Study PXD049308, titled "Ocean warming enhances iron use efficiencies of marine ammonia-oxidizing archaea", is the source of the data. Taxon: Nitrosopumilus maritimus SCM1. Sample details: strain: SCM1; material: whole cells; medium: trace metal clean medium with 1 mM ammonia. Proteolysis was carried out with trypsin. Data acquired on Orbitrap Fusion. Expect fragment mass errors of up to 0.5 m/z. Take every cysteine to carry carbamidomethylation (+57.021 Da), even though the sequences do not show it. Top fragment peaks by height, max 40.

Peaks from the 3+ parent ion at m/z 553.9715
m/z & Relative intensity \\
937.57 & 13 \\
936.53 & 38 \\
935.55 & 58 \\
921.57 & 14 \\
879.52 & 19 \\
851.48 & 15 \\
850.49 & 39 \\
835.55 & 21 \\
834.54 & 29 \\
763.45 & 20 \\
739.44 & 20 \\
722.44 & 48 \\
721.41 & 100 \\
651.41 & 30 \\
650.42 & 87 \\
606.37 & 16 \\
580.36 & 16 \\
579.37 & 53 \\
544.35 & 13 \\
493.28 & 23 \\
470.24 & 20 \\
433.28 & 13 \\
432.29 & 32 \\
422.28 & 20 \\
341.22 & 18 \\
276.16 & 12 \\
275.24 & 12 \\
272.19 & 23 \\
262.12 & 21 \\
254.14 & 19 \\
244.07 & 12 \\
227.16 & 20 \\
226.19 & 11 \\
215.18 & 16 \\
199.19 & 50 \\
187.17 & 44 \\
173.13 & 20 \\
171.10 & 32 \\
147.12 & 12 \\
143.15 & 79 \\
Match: IINEPTAASLAFGLDK
P(correct): 99%
Not ruled out: none close
Mods: none
Calculated mass: 1658.8879 Da
Precursor mass error: +2.8 ppm
Explained intensity: 58%
Bond coverage: 11 of 15
Source protein: Chaperone protein DnaK (dnaK, A9A135)
Location: 148-163
Species: Nitrosopumilus maritimus
Observed mass: 1658.893 Da
Order not fixed by the main ion series: P5-A7, G13-L14
Ion assignments:
721.41 → b7-H2O
650.42 → y6
579.37 → y5
199.19 → a2
722.44 → b7-H2O M+1
850.49 → y8
171.10 → b3^2+
432.29 → y4
651.41 → y6 M+1
262.12 → y2
763.45 → y7
227.16 → b2
470.24 → b4
739.44 → b7
879.52 → b9-H2O
341.22 → b3
580.36 → y5 M+1
851.48 → y8 M+1
921.57 → y9
244.07 → y2-H2O
147.12 → y1